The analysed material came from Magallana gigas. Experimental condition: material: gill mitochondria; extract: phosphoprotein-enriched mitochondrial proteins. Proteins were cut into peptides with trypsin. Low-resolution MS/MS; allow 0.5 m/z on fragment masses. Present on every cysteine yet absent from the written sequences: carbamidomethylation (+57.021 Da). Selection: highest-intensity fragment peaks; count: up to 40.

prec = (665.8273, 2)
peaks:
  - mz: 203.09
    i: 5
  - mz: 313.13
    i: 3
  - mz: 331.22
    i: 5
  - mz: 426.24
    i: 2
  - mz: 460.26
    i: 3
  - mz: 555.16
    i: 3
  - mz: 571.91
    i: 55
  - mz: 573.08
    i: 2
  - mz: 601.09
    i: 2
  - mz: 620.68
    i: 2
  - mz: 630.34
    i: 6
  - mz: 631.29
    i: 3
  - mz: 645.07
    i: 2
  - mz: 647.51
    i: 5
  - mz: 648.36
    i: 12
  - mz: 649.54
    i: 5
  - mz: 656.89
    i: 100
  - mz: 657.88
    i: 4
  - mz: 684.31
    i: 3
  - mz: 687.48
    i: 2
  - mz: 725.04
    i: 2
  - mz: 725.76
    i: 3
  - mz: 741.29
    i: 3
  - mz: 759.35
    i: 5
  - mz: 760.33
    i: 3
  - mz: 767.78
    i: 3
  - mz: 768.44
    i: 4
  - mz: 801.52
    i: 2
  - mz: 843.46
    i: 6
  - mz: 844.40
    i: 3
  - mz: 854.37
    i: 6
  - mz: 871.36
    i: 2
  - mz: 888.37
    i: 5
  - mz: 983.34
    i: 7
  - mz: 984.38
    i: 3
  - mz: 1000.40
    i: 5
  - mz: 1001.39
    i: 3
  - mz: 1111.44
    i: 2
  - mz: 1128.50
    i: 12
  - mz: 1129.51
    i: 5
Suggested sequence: QSNLEEGLEKPS
Reliability: 99%
Chemical formula: C55H91N15O23
Calculated mass: 1329.6412 Da
Precursor mass error: -0.9 ppm
Bond coverage: 6 of 11
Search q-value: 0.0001
Residues the ladder does not order: Q1-L4, G7-L8, P11-S12
Peak assignments:
203.09	y2
331.22	y3
426.24	b4-NH3
460.26	y4
555.16	b5-NH3
630.34	y6
631.29	y6 isotope
656.89	parent-H2O 2+
684.31	b6-NH3
759.35	y7
760.33	y7 isotope
843.46	a8
854.37	b8-NH3
888.37	y8
1000.40	b9
1111.44	b10-NH3
1128.50	b10
1129.51	b10 isotope